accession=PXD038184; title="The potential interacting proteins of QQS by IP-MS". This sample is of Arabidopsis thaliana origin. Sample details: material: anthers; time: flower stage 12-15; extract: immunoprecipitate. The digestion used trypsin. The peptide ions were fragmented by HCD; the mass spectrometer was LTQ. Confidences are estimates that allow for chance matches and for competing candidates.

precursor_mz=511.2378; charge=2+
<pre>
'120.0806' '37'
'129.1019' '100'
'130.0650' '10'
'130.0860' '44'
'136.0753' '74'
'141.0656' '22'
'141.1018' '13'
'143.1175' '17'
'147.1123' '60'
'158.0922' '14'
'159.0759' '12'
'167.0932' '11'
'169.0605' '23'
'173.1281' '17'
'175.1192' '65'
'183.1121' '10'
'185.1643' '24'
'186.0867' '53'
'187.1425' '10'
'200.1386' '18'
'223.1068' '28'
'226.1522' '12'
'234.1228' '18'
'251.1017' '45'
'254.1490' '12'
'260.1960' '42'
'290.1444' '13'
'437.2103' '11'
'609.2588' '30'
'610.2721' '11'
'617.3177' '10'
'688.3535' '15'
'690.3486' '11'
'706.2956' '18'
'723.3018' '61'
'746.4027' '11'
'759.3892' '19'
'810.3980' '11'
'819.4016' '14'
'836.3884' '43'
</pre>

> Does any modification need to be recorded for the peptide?
Yes (carbamidomethylation on D5).

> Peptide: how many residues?
8 residues.

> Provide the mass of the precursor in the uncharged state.
By the relation M = (m/z − 1.00728) × 2, M is 1020.461 Da.

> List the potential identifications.
ANLND(cam)FDR
Conf.: 90%

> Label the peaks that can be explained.
immonium F: 120.0806
a(2): 158.0922
b(2)-NH3: 169.0605
y(1): 175.1192
b(2): 186.0867
y(2): 290.1444
y(3): 437.2103
y(4): 609.2588
y(5): 723.3018
y(6): 836.3884

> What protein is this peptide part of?
Large ribosomal subunit protein eL14y (RPL14B, Q9T043), residues 100 to 107 (other genes whose proteins hold it: 1).

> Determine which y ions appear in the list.
y1, y2, y3, y4, y5 and y6.

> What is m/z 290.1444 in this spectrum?
m/z 290.1444 is y(2): the last 2 residues (DR), charge 1+.